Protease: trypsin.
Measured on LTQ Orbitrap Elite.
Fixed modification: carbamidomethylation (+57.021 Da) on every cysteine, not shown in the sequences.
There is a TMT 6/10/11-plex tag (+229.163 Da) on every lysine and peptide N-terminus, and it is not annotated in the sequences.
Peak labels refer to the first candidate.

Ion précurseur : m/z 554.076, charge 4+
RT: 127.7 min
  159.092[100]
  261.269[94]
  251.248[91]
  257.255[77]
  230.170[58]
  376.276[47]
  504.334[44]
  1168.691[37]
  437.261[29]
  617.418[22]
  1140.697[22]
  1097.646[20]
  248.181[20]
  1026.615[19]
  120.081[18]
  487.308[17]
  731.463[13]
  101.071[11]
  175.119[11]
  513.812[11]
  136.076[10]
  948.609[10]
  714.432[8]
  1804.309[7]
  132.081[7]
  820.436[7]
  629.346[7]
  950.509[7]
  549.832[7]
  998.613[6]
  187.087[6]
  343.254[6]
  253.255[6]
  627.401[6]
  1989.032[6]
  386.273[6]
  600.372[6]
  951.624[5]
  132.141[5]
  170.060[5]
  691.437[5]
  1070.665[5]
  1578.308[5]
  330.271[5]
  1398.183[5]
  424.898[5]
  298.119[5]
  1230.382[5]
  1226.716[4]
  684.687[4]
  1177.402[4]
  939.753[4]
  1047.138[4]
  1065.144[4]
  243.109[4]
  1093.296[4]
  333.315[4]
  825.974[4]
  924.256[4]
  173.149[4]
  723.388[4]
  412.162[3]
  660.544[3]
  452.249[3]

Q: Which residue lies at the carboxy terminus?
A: That is lysine (K).

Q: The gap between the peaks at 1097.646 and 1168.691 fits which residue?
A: The gap is 71.045, which matches alanine (A), residue mass 71.037.

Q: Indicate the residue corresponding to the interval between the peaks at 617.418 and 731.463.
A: The interval measures 114.045 and matches asparagine (N), residue mass 114.043.

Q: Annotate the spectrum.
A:
m/z 101.071: Q immonium
m/z 159.092: W immonium
m/z 230.170: whole tag
m/z 376.276: y1+
m/z 386.273: b1+
m/z 487.308: y2-NH3+
m/z 504.334: y2+
m/z 513.812: b7++
m/z 617.418: y3+
m/z 714.432: y4-NH3+
m/z 731.463: y4+
m/z 998.613: a7+
m/z 1026.615: b7+
m/z 1097.646: b8+
m/z 1140.697: a9+
m/z 1168.691: b9+

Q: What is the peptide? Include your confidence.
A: RPLLTSEAAWQNLQK
ID confidence: 0.99

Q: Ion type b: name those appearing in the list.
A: b1, b7, b8 and b9.